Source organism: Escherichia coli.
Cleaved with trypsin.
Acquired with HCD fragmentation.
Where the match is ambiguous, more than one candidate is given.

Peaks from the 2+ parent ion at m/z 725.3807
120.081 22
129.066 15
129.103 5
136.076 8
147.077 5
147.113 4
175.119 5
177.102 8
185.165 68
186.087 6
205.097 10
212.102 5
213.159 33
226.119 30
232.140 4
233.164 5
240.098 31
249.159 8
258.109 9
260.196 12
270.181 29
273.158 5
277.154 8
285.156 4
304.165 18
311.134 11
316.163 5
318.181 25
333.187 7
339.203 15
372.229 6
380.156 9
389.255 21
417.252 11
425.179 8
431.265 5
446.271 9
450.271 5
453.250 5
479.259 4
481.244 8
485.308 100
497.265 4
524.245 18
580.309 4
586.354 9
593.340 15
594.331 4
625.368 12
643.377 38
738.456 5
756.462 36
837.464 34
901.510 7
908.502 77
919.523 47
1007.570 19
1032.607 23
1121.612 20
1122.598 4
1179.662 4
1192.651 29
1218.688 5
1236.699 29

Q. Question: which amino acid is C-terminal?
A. R = arginine.

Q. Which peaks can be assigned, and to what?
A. imm F (120.081) | y1+ (175.119) | y2+ (232.140) | b2-H2O+ (240.098) | b2+ (258.109) | int ANV (285.156) | b3-H2O+ (311.134) | y3-NH3+ (316.163) | y3+ (333.187) | b4-H2O+ (425.179) | y4+ (446.271) | b5-H2O+ (524.245) | y5+ (593.340) | y7+ (837.464) | y8+ (908.502) | y9+ (1007.570) | y10+ (1121.612) | y11+ (1192.651)

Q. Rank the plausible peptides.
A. EQANVALMFLTGR
Certainty: 99%
Another precursor seems to contribute: IVGFLYLGTPQLK, charge 2, m/z 724.93; its peaks: y1+ (147.113) | b2+ (213.159) | y2+ (260.196) | b3+ (270.181) | b4+ (417.252) | y4+ (485.308) | y5+ (586.354) | y6+ (643.377) | y7+ (756.462) | y8+ (919.523) | y9+ (1032.607) | y11+ (1236.699)